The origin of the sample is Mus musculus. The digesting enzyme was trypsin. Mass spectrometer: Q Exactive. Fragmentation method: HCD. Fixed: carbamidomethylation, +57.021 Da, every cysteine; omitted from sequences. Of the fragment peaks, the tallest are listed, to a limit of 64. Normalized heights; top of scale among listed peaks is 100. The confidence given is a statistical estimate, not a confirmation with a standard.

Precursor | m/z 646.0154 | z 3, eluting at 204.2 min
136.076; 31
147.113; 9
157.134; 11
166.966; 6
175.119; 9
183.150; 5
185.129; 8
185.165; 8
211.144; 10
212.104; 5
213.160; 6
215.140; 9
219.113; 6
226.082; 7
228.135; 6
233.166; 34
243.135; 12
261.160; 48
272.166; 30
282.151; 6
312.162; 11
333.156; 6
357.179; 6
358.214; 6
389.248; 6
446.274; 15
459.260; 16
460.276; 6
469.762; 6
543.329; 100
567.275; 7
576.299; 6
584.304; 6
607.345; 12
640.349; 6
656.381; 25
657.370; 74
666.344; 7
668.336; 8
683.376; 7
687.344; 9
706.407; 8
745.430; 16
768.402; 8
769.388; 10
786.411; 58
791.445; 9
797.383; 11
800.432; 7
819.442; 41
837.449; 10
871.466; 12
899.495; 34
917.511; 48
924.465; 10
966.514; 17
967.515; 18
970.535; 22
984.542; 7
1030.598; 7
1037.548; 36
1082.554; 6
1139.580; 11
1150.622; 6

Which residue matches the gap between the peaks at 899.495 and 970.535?
The difference is 71.040, which corresponds to alanine (A), residue mass 71.037.

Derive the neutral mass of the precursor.
It comes to 1935.024 Da, via (m/z − 1.00728) × 3.

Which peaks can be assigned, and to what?
136.076 immonium Y, 157.134 int AL-CO, 175.119 y1, 183.150 a2, 185.129 int AL, 211.144 b2, 212.104 int NP, 215.140 int TI, 219.113 int FA, 233.166 int IF-CO, 243.135 int LE, 261.160 int IF, 272.166 y5^2, 333.156 int FGQ, 357.179 int LEN, 358.214 int PIF, 389.248 y3, 446.274 y4, 543.329 y5, 656.381 b6, 657.370 y6, 768.402 y7-H2O, 769.388 y7-NH3, 786.411 y7, 791.445 a7, 819.442 b7, 899.495 y8, 966.514 b8, 967.515 b8 iso1, 970.535 y9, 1037.548 b9, 1150.622 b10

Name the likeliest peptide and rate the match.
LPIFGQYFALENPGTIR 99%

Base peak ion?
m/z 543.329 is y5: the last 5 residues (PGTIR), charge 1+.